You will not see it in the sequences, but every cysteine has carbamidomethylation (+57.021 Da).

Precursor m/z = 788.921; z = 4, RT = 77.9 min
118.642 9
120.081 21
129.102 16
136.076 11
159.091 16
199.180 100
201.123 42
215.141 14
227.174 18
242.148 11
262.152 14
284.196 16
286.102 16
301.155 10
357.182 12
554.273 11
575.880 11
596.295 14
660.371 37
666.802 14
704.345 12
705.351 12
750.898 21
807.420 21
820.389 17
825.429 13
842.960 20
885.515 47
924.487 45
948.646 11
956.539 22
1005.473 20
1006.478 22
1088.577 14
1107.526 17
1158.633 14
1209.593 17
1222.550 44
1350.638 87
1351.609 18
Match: unknown

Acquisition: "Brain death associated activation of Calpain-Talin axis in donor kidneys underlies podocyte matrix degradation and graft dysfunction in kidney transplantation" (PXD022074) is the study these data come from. Organism: Homo sapiens. Experimental condition: run type: fraction series; material: kidney cortex biopsy, pooled; fraction: gel slice 13. Cleaved with trypsin. Spectra from Q Exactive HF.